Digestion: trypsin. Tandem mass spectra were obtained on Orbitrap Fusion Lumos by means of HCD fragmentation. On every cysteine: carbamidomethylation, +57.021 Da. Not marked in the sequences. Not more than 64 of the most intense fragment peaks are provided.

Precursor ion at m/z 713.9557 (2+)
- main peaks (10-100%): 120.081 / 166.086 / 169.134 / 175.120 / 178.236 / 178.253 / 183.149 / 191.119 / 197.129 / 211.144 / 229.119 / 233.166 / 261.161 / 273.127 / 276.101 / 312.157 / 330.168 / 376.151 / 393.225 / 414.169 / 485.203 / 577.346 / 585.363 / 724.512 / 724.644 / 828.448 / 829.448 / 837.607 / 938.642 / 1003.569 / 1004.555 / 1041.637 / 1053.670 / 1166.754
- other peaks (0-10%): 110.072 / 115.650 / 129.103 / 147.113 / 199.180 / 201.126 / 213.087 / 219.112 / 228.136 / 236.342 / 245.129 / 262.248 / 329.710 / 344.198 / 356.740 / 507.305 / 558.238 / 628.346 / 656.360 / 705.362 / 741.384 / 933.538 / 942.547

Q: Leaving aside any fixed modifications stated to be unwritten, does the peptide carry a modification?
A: No.

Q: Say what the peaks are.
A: 120.081 imm. F, 175.120 y1, 183.149 internal-LP-CO, 201.126 internal-ID-CO, 211.144 internal-LP, 229.119 internal-ID, 233.166 a2, 261.161 b2, 312.157 internal-IDT-H2O, 330.168 internal-IDT, 724.512 y6, 938.642 y8, 1053.670 y9, 1166.754 y10

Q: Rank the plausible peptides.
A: FLIDTLPILLIR (0.99)